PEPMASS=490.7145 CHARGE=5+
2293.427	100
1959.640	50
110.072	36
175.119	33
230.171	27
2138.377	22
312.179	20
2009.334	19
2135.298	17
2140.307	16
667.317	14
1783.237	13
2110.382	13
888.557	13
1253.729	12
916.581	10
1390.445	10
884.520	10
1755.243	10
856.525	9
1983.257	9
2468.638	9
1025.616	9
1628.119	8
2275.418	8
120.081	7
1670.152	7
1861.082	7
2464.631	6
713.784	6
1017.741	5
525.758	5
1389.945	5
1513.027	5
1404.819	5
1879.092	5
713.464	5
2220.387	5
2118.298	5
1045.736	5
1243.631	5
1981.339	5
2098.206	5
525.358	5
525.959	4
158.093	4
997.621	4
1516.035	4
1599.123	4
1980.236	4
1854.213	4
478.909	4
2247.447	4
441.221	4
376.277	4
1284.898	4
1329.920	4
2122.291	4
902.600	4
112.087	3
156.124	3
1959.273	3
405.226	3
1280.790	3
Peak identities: 175.119 y1 | 312.179 y2 | 441.221 y3 | 667.317 y5 | 1404.819 y10 | 1045.736 b3 | 1670.152 b7 | 1783.237 b8 | 2009.334 b10 | 2138.377 b11 | 713.464 b11+++ | 2275.418 b12 | 158.093 y1-NH3 | 1017.741 a3 | 1755.243 a8 | 1981.339 a10 | 2110.382 a11 | 2247.447 a12 | 110.072 Imm-H | 112.087 Imm-R-NH3 | 230.171 intact tag
Rank 1: (tmt)-TK(tmt)K(tmt)PAVK(tmt)LPEEHR
Chance of being right: 0.99
Next best: nothing close
Modifications: a TMT 6/10/11-plex tag on the N-terminus, a TMT 6/10/11-plex tag on K2, a TMT 6/10/11-plex tag on K3 and a TMT 6/10/11-plex tag on K7
Theoretical neutral mass: 2448.5352 Da
Mass error: +0.4 ppm
Share of listed intensity explained: 39%
Cleavages seen: 6 of 12
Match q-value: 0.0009
Taxon: Homo sapiens
Measured neutral mass: 2448.536 Da
Stretches of unproven order: T1-K3, P4-K7, P9-E10

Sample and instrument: Species: Homo sapiens. The proteins were cleaved with trypsin. Data acquired on Q Exactive HF-X. Multiply charged fragments may be listed at their singly charged m/z, since the data were charge-deconvoluted.